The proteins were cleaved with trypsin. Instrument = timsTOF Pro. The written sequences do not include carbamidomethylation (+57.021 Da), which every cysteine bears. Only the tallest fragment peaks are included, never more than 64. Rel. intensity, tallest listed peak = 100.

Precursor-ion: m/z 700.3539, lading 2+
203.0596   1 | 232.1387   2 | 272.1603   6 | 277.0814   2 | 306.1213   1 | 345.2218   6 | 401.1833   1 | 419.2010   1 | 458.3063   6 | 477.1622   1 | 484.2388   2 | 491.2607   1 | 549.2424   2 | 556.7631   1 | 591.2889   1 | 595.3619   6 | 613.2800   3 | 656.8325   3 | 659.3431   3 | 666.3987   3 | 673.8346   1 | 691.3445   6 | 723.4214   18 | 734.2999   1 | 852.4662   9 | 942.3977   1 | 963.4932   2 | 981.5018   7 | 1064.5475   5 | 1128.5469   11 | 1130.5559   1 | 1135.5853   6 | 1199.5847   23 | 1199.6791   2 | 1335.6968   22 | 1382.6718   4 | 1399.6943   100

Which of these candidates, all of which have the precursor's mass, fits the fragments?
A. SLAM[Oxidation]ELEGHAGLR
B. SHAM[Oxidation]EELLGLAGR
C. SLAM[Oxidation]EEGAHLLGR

C, which is SLAM[Oxidation]EEGAHLLGR. Compare the matched b and y ions: 10 for A, 2 for B and 16 for C.

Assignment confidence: 99%
Assignments: 232.1387: y2+ | 345.2218: y3+ | 458.3063: y4+ | 595.3619: y5+ | 666.3987: y6+ | 723.4214: y7+ | 852.4662: y8+ | 981.5018: y9+ | 491.2607: y9++ | 1128.5469: y10+ | 1199.5847: y11+ | 656.8325: y12++ | 272.1603: b3+ | 419.2010: b4+ | 734.2999: b7+ | 942.3977: b9+ | 963.4932: y9-H2O+ | 1064.5475: y10-CH4SO+ | 1135.5853: y11-CH4SO+ | 591.2889: y11-H2O++ | 401.1833: b4-H2O+ | 484.2388: b5-CH4SO+ | 613.2800: b6-CH4SO+ | 691.3445: precursor-H2O++ | 1399.6943: precursor+ | 477.1622: int(AM[Oxidation]EE)